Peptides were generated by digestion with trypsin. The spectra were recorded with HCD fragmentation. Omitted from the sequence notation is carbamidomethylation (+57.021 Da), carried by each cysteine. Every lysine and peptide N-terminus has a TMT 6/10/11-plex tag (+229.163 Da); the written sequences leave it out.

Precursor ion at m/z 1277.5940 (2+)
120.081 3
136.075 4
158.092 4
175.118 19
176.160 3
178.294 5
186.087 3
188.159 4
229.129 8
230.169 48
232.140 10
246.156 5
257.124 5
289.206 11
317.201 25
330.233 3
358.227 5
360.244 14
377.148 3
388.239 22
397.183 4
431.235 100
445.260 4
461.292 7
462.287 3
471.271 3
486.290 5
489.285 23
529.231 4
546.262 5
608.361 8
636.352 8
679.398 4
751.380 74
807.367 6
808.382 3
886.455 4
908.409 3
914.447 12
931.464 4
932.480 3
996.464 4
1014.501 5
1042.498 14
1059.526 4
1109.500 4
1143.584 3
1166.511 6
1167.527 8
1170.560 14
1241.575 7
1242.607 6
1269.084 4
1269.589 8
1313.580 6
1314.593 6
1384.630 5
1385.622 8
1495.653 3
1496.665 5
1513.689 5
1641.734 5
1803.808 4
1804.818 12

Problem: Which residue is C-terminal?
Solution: Arginine, written R.

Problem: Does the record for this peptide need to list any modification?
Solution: None to report.

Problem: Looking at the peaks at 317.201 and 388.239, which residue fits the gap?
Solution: Gap of 71.038 observed, consistent with residue mass 71.037 for alanine (A).

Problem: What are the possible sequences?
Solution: {"SATFDYQQAFGNSTGGFDGQAR": "99%"}

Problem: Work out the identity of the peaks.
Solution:
| m/z | ion |
|---|---|
| 431.235 | y4+ |
| 751.380 | b5+ |
| 230.169 | intact tag |
| 317.201 | b1+ |
| 489.285 | b3+ |
| 388.239 | b2+ |
| 175.118 | y1+ |
| 1042.498 | b7+ |
| 360.244 | a2+ |
| 1170.560 | b8+ |
| 1804.818 | b15+ |
| 914.447 | b6+ |
| 289.206 | a1+ |
| 229.129 | y2-NH3+ |
| 608.361 | a4+ |
| 636.352 | b4+ |
| 1269.589 | precursor-NH3++ iso1 |
| 1385.622 | y14+ iso1 |
| 461.292 | a3+ |
| 1241.575 | b9+ |
| 1314.593 | y13+ iso1 |
| 807.367 | y8+ |
| 1166.511 | y12+ |
| 1313.580 | y13+ |
| 257.124 | internal QQ |
| 1014.501 | a7+ |
| 1384.630 | y14+ |
| 546.262 | y5+ |
| 1496.665 | y15-NH3+ iso1 |
| 246.156 | y2+ |
| 1269.084 | precursor-NH3++ |
| 136.075 | imm(Y) |
| 1803.808 | y17+ |
| 529.231 | y5-NH3+ |
| 1109.500 | y11+ |
| 158.092 | y1-NH3+ |
| 908.409 | y9+ |
| 186.087 | internal GQ |
| 120.081 | imm(F) |
| 471.271 | b3-H2O+ |
| 1495.653 | y15-NH3+ |